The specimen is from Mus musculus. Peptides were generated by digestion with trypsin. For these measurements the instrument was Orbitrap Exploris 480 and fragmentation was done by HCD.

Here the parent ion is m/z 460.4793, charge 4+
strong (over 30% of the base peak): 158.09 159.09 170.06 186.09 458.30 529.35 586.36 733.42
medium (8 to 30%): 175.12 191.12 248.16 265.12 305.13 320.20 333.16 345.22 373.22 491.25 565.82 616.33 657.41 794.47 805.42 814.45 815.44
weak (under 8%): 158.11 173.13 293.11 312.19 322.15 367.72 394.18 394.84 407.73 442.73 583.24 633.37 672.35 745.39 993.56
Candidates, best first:
1. WYEETHAQHQALGIR (0.99)
Error: +1.1 ppm
Explained intensity: 47%
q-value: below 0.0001
Protein's organism: Mus musculus
Fragment ions:
y1-NH3	158.09
y4	458.30
Imm-W	159.09
y5	529.35
y1	175.12
y3	345.22
y10²⁺	565.82
y6	657.41
internal YE-CO	265.12
y11²⁺	616.33
y7	794.47
internal YE	293.11
internal QHQ	394.18
y12-NH3²⁺	672.35
b9³⁺	394.84
y13²⁺	745.39
b9-NH3²⁺	583.24
a2	322.15
y9	993.56